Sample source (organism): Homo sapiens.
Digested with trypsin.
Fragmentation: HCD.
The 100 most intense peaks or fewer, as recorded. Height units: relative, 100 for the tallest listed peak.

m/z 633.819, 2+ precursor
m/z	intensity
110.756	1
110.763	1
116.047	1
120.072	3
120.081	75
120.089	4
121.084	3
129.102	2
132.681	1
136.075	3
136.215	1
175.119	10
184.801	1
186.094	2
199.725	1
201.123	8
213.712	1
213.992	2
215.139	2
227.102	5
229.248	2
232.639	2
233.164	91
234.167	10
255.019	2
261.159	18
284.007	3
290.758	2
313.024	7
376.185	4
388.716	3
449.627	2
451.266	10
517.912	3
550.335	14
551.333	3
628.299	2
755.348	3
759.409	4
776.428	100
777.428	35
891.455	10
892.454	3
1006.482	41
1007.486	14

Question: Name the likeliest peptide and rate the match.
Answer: FIDDPEVYLR - very strong, 99%

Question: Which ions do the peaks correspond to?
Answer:
- y6, 776.428
- a2, 233.164
- F immonium, 120.081
- y8, 1006.482
- y6 13C, 777.428
- b2, 261.159
- y8 13C, 1007.486
- y4, 550.335
- y1, 175.119
- a2 13C, 234.167
- y3, 451.266
- y7, 891.455
- internal PE, 227.102
- b3, 376.185
- y6-NH3, 759.409
- F immonium 13C, 121.084
- Y immonium, 136.075
- y6++, 388.716
- y7 13C, 892.454
- y4 13C, 551.333

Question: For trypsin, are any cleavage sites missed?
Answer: The peptide contains none.

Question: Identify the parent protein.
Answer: SERTA domain-containing protein 4 (SERTAD4, Q9NUC0), residues 118 to 127.